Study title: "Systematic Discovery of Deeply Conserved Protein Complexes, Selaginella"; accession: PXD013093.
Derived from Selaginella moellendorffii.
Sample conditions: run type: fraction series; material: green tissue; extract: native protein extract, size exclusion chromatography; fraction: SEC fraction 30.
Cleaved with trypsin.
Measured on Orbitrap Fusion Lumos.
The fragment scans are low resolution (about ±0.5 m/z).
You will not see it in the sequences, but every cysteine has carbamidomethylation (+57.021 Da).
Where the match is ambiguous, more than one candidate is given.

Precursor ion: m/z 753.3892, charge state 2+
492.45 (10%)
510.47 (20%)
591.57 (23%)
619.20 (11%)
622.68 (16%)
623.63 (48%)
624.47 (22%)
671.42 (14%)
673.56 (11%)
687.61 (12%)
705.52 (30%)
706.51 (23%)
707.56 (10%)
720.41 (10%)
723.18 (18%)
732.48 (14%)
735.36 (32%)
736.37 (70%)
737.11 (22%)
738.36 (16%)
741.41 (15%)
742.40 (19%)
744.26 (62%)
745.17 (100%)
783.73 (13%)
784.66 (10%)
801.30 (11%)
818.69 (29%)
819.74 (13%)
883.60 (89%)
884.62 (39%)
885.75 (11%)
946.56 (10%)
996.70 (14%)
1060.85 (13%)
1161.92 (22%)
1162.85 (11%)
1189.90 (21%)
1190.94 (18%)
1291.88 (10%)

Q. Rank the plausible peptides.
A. NTETNQINGFIVR
Probability: 0.99

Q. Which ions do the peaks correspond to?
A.
591.57 → y5
671.42 → b6-NH3
705.52 → y6
744.26 → precursor-H2O 2+
818.69 → y7
819.74 → y7 isotope
946.56 → y8
1060.85 → y9
1161.92 → y10
1162.85 → y10 isotope

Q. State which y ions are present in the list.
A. y5, y6, y7, y8, y9 and y10.

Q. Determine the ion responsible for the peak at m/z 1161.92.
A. That peak, m/z 1161.92, is y10: the last 10 residues (TNQINGFIVR), charge 1+.